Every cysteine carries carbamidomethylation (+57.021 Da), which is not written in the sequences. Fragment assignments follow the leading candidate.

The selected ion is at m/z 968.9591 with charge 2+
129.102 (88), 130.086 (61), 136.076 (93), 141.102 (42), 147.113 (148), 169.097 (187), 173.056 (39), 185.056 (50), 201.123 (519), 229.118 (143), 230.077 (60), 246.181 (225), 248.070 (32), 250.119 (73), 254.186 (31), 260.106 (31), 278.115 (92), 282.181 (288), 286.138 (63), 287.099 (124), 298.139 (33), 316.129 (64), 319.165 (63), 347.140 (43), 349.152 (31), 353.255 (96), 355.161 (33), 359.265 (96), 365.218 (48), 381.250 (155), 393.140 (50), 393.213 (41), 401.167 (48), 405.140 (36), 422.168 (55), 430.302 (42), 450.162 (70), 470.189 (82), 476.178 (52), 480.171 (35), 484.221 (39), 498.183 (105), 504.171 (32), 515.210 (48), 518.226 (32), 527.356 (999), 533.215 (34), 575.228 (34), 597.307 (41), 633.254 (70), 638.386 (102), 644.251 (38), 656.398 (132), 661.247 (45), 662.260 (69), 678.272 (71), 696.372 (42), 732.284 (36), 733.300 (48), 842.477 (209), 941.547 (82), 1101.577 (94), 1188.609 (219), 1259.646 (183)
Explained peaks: 129.10 is y1-H2O+ | 130.09 is y1-NH3+ | 136.08 is Imm-Y | 141.10 is PA-CO internal | 147.11 is y1+ | 169.10 is PA internal | 173.06 is GD internal | 201.12 is a2+ | 229.12 is b2+ | 230.08 is DN internal | 246.18 is y2+ | 248.07 is SC internal | 250.12 is NY-CO internal | 260.11 is CV internal | 278.12 is NY internal | 282.18 is PAI internal | 286.14 is b3+ | 287.10 is GDN internal | 298.14 is EPA internal | 316.13 is WE internal | 347.14 is SCV internal | 349.15 is NYA internal | 359.27 is y3+ | 381.25 is PAIV internal | 393.14 is DNY internal | 401.17 is b4+ | 430.30 is y4+ | 450.16 is GDNY internal | 484.22 is WEPA internal | 498.18 is b5-NH3+ | 515.21 is b5+ | 527.36 is y5+ | 533.22 is SCVW internal | 575.23 is CVWE internal | 638.39 is y6-H2O+ | 656.40 is y6+ | 661.25 is b6-NH3+ | 678.27 is b6+ | 732.28 is b7-NH3+ | 842.48 is y7+ | 941.55 is y8+ | 1101.58 is y9+ | 1188.61 is y10+ | 1259.65 is y11+
Match: DIGDNYASCVWEPAIVK
Confidence in the match: 0.99
Chemical formula: C86H129N21O28S | Mass error: -0.0 ppm | Cleavages seen: 15 of 16 | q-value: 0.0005 | Observed mass: 1935.904 Da | Order not shown by the fragments: D1-I2

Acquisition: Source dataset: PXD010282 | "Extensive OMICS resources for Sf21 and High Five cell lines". The study covers Spodoptera frugiperda and Trichoplusia ni. Sample details: strain: Sf21; material: cells; extract: tryptic peptides, high pH reversed-phase prefractionated; method: MaxQuant Andromeda peak list, HCD FTMS. The protease here was trypsin. Note that fragments of known charge are reported as if singly charged.